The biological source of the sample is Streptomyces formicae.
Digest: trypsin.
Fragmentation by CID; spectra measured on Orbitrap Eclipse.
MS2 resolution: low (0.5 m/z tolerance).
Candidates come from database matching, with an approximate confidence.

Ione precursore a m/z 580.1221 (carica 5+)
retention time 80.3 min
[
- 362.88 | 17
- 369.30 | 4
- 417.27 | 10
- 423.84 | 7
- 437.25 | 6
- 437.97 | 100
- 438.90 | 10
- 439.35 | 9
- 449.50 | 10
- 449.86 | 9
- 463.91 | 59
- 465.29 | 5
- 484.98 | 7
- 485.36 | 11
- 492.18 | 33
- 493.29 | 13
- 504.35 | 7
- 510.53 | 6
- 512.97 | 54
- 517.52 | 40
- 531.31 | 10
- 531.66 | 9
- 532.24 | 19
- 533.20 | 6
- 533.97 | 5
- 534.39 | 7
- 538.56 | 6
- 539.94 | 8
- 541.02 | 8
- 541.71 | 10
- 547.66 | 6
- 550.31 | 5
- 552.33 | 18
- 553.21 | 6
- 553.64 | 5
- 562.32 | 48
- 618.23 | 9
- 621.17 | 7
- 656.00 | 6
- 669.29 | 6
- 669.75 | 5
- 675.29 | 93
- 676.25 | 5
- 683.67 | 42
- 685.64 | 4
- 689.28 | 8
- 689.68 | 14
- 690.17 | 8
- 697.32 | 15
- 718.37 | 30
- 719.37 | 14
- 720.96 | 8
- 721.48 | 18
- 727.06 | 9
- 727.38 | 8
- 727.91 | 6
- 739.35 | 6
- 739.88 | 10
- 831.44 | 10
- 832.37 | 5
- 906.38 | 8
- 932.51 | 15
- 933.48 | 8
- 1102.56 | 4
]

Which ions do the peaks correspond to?
  369.30 b1(2+)
  417.27 y3
  437.97 b2(2+)
  532.24 y4
  533.20 y4 M+1
  618.23 b11(3+)
  675.29 y17(3+)
  689.68 b13(3+)
  718.37 y5
  719.37 y5 M+1
  831.44 y6
  832.37 y6 M+1
  932.51 y7
  933.48 y7 M+1
  1102.56 y9

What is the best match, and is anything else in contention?
[TMTpro]-K[TMTpro]HPDLDITEHGLTLWDLER - very high, 99%

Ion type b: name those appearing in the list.
b1, b2, b11 and b13.

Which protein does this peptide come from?
Multifunctional oxoglutarate decarboxylase/oxoglutarate dehydrogenase thiamine pyrophosphate-binding subunit/dihydrolipoyllysine-residue succinyltransferase subunit (J4032_06885, A0ABY3WLB5), residues 458 to 476; the same sequence is also encoded elsewhere (other genes: 1).

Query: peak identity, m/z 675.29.
That peak, m/z 675.29, is y17(3+): the last 17 residues (PDLDITEHGLTLWDLER), charge 3+.

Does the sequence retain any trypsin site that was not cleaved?
1 skipped, after K1.